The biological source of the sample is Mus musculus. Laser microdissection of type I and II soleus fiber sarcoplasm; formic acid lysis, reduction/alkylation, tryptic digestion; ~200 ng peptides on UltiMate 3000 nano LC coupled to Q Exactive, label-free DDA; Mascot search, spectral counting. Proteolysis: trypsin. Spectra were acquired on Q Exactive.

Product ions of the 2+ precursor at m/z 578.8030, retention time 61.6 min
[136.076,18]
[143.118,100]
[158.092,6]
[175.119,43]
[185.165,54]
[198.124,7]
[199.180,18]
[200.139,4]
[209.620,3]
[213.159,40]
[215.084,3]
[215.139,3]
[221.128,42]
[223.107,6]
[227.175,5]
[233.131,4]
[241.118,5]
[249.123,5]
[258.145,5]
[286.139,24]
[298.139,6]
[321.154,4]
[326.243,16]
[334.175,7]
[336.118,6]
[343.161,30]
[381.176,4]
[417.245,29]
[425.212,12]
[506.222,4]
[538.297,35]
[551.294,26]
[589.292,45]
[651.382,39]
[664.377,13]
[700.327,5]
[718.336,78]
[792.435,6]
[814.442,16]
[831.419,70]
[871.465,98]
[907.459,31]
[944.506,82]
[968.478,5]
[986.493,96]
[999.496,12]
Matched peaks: 175.119 (y1 +R), 425.212 (y3 +SY), 538.297 (y4 +I), 651.382 (y5 +I), 814.442 (y6 +Y), 871.465 (y7 +G), 986.493 (y8 +D), 286.139 (b2 +[+57.0215]-ID), 343.161 (b3 +G), 506.222 (b4 +Y), 158.092 (y1-NH3), 321.154 (y2-NH3), 968.478 (y8-H2O), 143.118 (a1), 258.145 (a2), 199.180 (int(II-CO)), 227.175 (int(II)), 334.175 (int(GYI)), 336.118 (int(DGY)), 136.076 (Imm-Y)
Possible identities:
* [+57.0215]-IDGYIISYR (probable, 85%)
* other (outside chance, 15%)
Chemical formula: C53H81N13O16 | Error: -0.8 ppm | Explained intensity: 49% | Cleavages seen: 7 of 8 | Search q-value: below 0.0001 | Protein's organism: Mus musculus